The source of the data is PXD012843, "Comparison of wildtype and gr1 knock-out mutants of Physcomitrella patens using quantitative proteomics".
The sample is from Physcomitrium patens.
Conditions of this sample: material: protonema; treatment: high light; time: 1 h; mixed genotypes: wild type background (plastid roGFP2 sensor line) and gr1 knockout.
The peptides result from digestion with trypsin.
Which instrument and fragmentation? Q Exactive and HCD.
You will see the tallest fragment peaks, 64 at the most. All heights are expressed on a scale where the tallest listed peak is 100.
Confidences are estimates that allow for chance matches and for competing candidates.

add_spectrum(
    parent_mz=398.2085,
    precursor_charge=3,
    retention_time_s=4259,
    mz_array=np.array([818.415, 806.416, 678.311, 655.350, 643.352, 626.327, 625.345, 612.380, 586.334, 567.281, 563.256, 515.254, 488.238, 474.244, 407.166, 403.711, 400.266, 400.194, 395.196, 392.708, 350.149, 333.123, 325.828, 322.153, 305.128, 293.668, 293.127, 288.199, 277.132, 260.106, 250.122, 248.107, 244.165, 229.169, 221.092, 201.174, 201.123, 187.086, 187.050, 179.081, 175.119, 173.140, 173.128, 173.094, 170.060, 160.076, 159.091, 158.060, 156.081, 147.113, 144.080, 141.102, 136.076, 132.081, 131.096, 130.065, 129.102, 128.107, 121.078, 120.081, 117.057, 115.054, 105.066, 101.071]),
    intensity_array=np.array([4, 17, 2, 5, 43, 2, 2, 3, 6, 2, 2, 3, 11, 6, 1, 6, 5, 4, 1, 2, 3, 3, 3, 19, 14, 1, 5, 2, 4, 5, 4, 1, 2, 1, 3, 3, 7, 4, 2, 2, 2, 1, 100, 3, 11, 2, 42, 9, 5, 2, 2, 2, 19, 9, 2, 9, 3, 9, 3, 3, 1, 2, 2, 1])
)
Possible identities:
1. SIWYGADRPK	confident
Modified residues: none
Calculated monoisotopic mass: 1191.6037 Da
Precursor mass error: +0.0 ppm
Share of listed intensity explained: 65%
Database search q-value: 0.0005
Neutral mass: 1191.604 Da
Stretches of unproven order: S1-I2, A6-D7
Marked peaks:
y1-H2O	129.102
Y immonium	136.076
y1	147.113
W immonium	159.091
a2	173.128
b2	201.123
YG internal	221.092
y2	244.165
y5^2+	293.668
WY-CO internal	322.153
WY internal	350.149
y7-NH3^2+	395.196
GADR internal	400.194
y3	400.266
y7^2+	403.711
y8-NH3^2+	488.238
y5	586.334
y6-H2O	625.345
y6-NH3	626.327
y6	643.352
y7	806.416